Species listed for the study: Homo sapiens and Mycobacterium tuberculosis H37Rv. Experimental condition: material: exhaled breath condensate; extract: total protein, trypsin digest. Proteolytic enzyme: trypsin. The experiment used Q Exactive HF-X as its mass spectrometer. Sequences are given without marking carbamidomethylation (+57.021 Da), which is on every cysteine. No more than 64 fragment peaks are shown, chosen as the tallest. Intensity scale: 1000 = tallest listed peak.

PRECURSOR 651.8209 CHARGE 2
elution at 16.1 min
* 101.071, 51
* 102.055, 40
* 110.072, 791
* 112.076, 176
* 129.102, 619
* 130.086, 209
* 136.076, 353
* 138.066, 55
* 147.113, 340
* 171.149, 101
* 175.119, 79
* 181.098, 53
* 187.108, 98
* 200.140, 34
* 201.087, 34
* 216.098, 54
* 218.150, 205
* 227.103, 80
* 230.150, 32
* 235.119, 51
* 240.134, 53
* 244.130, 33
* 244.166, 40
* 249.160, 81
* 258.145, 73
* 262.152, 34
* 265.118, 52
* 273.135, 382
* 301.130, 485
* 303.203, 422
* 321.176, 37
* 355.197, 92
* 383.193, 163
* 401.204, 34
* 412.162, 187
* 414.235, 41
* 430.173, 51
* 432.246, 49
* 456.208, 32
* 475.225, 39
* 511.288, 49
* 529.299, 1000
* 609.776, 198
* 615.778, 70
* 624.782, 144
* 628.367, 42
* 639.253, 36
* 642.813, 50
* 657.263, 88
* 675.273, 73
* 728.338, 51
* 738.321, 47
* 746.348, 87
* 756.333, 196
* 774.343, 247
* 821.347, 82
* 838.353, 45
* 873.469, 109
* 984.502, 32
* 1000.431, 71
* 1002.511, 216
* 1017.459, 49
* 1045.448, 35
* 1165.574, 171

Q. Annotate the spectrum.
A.
m/z 147.11: y1 +K
m/z 303.20: y2 +K[+27.9949]
m/z 432.25: y3 +E
m/z 529.30: y4 +P
m/z 628.37: y5 +V
m/z 873.47: y8 +GST
m/z 1002.51: y9 +E
m/z 1165.57: y10 +Y
m/z 301.13: b2 +HY
m/z 430.17: b3 +E
m/z 675.27: b6 +GST
m/z 774.34: b7 +V
m/z 1000.43: b9 +PE
m/z 129.10: y1-H2O
m/z 130.09: y1-NH3
m/z 414.24: y3-H2O
m/z 511.29: y4-H2O
m/z 984.50: y9-H2O
m/z 412.16: b3-H2O
m/z 657.26: b6-H2O
m/z 756.33: b7-H2O
m/z 273.14: a2
m/z 746.35: a7
m/z 642.81: precursor-H2O++
m/z 227.10: internal PE
m/z 383.19: internal PEK[+27.9949]
m/z 102.06: immonium E
m/z 110.07: immonium H
m/z 136.08: immonium Y

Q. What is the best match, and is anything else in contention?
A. HYEGSTVPEK[+27.9949]K
Conf.: 0.90

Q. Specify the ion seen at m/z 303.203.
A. Identity of m/z 303.203: y2 - the last 2 residues (KK), charge 1+.

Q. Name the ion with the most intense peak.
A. The peak at m/z 529.299 comes from y4, that is, the last 4 residues (PEKK), charge 1+.

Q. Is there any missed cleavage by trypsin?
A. No, none.